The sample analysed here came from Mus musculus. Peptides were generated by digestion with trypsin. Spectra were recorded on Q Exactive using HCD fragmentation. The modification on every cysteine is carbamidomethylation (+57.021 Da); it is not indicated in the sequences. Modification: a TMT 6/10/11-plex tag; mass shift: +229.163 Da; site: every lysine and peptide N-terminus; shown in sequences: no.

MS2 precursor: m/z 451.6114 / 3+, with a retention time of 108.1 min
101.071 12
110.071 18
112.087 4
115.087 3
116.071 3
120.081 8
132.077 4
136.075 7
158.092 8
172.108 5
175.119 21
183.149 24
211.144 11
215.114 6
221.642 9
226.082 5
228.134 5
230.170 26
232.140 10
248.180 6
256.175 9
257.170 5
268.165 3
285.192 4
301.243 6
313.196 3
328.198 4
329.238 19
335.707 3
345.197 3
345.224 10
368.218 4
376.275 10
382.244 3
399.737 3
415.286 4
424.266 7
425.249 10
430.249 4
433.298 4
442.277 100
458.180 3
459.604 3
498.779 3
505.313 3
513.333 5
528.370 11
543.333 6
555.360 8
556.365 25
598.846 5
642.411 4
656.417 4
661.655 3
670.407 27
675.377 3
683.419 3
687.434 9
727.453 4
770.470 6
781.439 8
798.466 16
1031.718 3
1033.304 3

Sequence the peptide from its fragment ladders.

Converting the precursor at m/z 451.6114 (3+) to neutral mass gives 1351.812 Da.

y-ion series, C-terminus onward, starting at 19.018 (water plus a proton):
y1 175.119: +156.101 = R
y2 232.140: +57.021 = G
y3 345.224: +113.084 = L/I
y4 442.277: +97.053 = P
y5 555.360: +113.083 = L/I
y6 683.419: +128.059 = Q
Delta (MH+ - last y): 669.40 = a gap, left open

Reading from the N-terminal end, the b series starts at a proton (1.007):
b1 329.238: +328.231 = V with the terminal +229.16
b3 556.365: +227.127 = a mass that would fit A + R, or L/I + N, or Q + V
b4 670.407: +114.042 = N
b5 798.466: +128.059 = Q

These steps get as far as V[227.127]NQLPLGR, leaving the gaps open. Each L may be isoleucine.

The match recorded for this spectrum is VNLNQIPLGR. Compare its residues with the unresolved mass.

227.127: NL, 227.127 by calculation
The peptide's calculated mass is 1351.814 Da.

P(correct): 0.99
Peak labels: 175.119 (y1) | 232.140 (y2) | 345.224 (y3) | 442.277 (y4) | 221.642 (y4++) | 555.360 (y5) | 683.419 (y6) | 329.238 (b1) | 556.365 (b3) | 670.407 (b4) | 798.466 (b5) | 158.092 (y1-NH3) | 215.114 (y2-NH3) | 328.198 (y3-NH3) | 424.266 (y4-H2O) | 425.249 (y4-NH3) | 781.439 (b5-NH3) | 301.243 (a1) | 415.286 (a2) | 528.370 (a3) | 642.411 (a4) | 770.470 (a5) | 183.149 (internal-IP-CO) | 211.144 (internal-IP) | 228.134 (internal-NL) | 268.165 (internal-PLG) | 101.071 (immonium Q) | 112.087 (immonium R-NH3) | 230.170 (intact tag)